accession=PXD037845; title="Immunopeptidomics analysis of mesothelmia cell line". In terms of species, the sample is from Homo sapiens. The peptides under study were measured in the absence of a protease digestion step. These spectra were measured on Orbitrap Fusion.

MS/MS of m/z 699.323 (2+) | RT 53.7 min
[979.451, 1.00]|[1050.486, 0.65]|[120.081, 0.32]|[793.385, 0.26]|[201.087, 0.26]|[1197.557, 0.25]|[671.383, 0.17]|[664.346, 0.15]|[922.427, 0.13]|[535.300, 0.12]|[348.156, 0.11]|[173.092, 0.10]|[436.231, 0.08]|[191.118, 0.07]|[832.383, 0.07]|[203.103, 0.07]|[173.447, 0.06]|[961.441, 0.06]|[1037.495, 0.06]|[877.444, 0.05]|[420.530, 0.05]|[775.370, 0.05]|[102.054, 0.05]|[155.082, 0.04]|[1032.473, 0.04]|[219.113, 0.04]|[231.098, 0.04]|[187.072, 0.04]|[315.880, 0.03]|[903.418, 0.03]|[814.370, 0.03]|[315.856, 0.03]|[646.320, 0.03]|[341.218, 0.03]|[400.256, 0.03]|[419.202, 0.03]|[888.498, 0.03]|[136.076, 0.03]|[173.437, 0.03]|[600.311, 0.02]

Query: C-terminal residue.
Phenylalanine (F)

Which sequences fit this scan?
1. AEFAGEEEVNRF: confident, 99%

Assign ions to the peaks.
979.451 y8, 1050.486 y9, 120.081 imm F, 793.385 y6, 201.087 b2, 1197.557 y10, 664.346 y5, 922.427 y7, 535.300 y4, 348.156 b3, 173.092 a2, 436.231 y3, 191.118 int. FA-CO, 961.441 y8-H2O, 775.370 y6-H2O, 102.054 imm E, 1032.473 y9-H2O, 219.113 int. FA, 187.072 int. GE, 419.202 y3-NH3

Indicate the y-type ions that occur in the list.
y3, y4, y5, y6, y7, y8, y9 and y10.

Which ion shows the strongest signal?
The ion y8 gives the peak at m/z 979.451; it corresponds to the last 8 residues (GEEEVNRF), charge 1+.

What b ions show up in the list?
b2 and b3.